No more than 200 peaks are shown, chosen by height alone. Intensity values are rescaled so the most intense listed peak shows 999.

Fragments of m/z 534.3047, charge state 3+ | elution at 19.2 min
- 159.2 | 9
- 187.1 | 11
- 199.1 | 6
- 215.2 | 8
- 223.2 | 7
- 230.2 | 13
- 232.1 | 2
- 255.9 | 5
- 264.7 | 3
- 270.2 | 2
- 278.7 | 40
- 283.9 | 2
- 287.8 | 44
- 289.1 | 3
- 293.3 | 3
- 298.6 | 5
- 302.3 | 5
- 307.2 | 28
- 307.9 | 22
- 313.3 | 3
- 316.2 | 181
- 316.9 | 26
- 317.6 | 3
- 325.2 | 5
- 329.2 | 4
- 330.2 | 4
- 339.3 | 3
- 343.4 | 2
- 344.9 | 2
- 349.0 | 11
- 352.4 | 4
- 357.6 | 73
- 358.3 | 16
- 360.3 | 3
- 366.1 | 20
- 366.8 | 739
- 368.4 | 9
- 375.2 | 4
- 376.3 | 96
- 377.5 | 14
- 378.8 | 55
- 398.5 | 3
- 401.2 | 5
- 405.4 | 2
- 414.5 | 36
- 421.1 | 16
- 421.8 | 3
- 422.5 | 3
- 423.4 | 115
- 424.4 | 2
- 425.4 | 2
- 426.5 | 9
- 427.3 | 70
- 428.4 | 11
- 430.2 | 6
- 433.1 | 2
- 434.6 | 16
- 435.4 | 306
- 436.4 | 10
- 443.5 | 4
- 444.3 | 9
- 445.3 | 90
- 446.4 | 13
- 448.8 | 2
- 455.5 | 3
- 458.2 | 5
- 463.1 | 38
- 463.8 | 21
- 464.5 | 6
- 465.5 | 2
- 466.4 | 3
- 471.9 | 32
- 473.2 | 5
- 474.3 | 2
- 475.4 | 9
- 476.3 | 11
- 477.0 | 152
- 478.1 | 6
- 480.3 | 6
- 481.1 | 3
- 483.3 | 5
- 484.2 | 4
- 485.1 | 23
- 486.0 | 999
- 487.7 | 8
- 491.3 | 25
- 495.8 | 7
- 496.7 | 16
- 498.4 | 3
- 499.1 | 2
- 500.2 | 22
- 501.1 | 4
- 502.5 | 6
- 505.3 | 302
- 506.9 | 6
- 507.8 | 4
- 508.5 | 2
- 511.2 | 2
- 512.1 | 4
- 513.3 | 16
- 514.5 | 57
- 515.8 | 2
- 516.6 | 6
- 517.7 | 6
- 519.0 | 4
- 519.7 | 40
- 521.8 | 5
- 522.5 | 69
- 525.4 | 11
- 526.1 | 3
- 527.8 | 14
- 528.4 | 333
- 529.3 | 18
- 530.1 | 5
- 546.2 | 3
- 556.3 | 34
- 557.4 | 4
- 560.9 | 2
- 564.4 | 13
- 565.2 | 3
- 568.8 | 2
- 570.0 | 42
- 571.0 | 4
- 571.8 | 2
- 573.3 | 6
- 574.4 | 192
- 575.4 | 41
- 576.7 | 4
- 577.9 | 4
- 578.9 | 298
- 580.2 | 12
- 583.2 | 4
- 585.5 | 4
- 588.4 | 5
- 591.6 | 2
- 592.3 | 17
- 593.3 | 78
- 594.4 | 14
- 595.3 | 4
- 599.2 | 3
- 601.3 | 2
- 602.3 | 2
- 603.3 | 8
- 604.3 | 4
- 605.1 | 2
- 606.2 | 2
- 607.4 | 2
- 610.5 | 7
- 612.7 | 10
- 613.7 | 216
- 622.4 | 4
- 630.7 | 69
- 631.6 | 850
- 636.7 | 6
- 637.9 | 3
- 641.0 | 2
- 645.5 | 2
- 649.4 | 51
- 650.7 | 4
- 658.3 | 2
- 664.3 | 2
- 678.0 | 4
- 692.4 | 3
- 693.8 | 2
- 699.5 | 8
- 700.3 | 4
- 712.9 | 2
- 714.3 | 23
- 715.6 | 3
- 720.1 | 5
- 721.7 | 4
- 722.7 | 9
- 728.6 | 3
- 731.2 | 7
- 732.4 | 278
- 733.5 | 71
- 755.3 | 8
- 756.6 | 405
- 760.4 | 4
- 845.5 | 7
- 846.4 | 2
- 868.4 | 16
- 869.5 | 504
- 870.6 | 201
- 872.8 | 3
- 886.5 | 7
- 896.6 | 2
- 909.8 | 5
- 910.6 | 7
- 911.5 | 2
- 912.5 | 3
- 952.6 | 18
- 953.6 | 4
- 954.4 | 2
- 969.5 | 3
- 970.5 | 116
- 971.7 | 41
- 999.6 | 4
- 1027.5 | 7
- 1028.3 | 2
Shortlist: unidentified
Precursor neutral mass: 1599.892 Da

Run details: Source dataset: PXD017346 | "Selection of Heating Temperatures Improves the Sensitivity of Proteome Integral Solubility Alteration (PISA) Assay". In terms of species, the sample is from Homo sapiens. Lysates reduced (TCEP), alkylated (iodoacetamide), SP3 on-bead Lys-C/trypsin digestion, TMT labelling, pooling, high-pH reversed-phase fractionation into 24 fractions; LC-MS/MS with FAIMS on Orbitrap Fusion. Experimental condition: material: cell line lysate. Cleaved with trypsin. Instrument and fragmentation method: Orbitrap Fusion, CID. Low-resolution MS/MS; allow 0.5 m/z on fragment masses.